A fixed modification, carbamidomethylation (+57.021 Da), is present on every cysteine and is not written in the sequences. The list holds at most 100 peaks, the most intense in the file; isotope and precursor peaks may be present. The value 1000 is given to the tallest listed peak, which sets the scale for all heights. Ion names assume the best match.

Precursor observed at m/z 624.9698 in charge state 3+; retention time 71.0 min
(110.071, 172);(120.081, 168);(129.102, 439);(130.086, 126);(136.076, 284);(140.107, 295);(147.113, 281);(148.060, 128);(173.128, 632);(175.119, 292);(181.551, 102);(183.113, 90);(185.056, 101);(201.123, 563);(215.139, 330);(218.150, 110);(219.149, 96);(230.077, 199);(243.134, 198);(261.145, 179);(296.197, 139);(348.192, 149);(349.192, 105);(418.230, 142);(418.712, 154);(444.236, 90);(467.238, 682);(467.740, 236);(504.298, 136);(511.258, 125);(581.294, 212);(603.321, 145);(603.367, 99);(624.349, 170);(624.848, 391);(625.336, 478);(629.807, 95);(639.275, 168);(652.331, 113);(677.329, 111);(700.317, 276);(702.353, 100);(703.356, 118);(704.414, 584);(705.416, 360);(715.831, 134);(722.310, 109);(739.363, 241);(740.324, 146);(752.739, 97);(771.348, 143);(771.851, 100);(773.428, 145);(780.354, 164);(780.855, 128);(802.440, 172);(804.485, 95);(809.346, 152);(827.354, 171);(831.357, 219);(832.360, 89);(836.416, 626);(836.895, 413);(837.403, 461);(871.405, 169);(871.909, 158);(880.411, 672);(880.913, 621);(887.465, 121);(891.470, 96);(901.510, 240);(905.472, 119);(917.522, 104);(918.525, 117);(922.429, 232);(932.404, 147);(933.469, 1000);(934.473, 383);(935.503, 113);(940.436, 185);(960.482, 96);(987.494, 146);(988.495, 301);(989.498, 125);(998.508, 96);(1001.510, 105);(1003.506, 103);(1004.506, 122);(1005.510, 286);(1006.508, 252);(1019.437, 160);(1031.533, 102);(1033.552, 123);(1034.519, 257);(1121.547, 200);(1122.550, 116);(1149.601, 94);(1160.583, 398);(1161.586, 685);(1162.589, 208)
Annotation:
  147.11 y1
  418.23 y4
  581.29 y5
  652.33 y6
  739.36 y7
  836.42 y8
  418.71 y8(2+)
  933.47 y9
  467.24 y9(2+)
  1034.52 y10
  1121.55 y11
  629.81 y12(2+)
  715.83 y14(2+)
  780.35 y15(2+)
  836.90 y16(2+)
  880.41 y17(2+)
  201.12 b2
  940.44 b9
  129.10 y1-18
  130.09 y1-17
  771.35 y15-18(2+)
  871.41 y17-18(2+)
  183.11 b2-18
  296.20 b3-18
  922.43 b9-18
  173.13 a2
  215.14 LE-28 internal
  243.13 LE internal
  110.07 imm H
  136.08 imm Y
  467.74 y9(2+) 13C
  771.85 y15-18(2+) 13C
  780.86 y15(2+) 13C
  837.40 y16(2+) 13C
  871.91 y17-18(2+) 13C
  880.91 y17(2+) 13C
  934.47 y9 13C
  1122.55 y11 13C
ID: LSLEGDHSTPPSAYGS(+27.99)VK (85%); else other (15%)
Chemical formula: C81H125N21O30; Calculated monoisotopic mass: 1871.8901 Da; Error: -1.4 ppm; Bonds covered: 14 of 17; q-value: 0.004; Measured neutral mass: 1871.888 Da; Order not fixed by the main ion series: G5-D6, G15-V17

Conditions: The study's record names Escherichia coli and Homo sapiens. The digestion used trypsin. Instrument: Orbitrap Eclipse (fragmentation by HCD).